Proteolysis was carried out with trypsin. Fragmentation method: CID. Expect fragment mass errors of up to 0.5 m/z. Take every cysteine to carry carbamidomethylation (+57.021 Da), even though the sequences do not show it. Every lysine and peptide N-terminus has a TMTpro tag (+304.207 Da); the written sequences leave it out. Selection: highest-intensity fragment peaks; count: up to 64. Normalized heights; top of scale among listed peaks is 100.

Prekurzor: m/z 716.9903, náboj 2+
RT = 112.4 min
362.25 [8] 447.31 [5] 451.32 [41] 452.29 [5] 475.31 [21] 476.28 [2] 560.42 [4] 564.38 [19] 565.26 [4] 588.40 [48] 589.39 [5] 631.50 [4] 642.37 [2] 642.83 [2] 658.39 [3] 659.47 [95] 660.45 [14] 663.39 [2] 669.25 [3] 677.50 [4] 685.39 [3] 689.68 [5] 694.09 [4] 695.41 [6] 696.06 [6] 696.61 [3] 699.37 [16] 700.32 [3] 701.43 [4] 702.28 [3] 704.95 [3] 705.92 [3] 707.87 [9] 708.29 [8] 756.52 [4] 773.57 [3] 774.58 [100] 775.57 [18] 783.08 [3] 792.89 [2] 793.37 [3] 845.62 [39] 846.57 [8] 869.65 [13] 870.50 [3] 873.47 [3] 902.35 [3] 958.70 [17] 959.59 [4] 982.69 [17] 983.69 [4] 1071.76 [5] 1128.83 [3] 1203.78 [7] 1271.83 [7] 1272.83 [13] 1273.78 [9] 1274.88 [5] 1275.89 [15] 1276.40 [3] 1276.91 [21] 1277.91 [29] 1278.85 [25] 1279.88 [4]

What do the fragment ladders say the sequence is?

The 2+ precursor ion, m/z 716.9903, has neutral mass 1431.966 Da.

In the y series, reading runs from the C-terminus and begins at water plus a proton (19.018):
y1 451.32: +432.30 = K(+304.21)
y2 564.38: +113.06 = L/I
y3 677.50: +113.12 = L/I
y4 774.58: +97.08 = P
y5 845.62: +71.04 = A
y6 958.70: +113.08 = L/I
y7 1071.76: +113.06 = L/I
Subtracting the last y ion from MH+: 361.21 = G with the terminal +304.21

Reading from the N-terminal end, the b series starts at a proton (1.007):
b1 362.25: +361.24 = G with the terminal +304.21
b2 475.31: +113.06 = L/I
b3 588.40: +113.09 = L/I
b4 659.47: +71.07 = A
b5 756.52: +97.05 = P
b6 869.65: +113.13 = L/I
b7 982.69: +113.04 = L/I
The gap from the last b ion to the whole peptide (MH+, less water) is 432.27, which corresponds to K(+304.21)

Record: peptide GLLAPLLK, matched; mass 1431.967 Da, calculated. The mass differences alone cannot distinguish L from I.

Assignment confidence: very strong
Matched peaks: [(362.25, "b1"), (447.31, "a2"), (451.32, "y1"), (452.29, "y1 isotope"), (475.31, "b2"), (476.28, "b2 isotope"), (560.42, "a3"), (564.38, "y2"), (565.26, "y2 isotope"), (588.40, "b3"), (589.39, "b3 isotope"), (631.50, "a4"), (659.47, "b4"), (677.50, "y3"), (707.87, "parent-H2O++"), (756.52, "b5"), (774.58, "y4"), (775.57, "y4 isotope"), (845.62, "y5"), (846.57, "y5 isotope"), (869.65, "b6"), (870.50, "b6 isotope"), (958.70, "y6"), (959.59, "y6 isotope"), (982.69, "b7"), (983.69, "b7 isotope"), (1071.76, "y7")]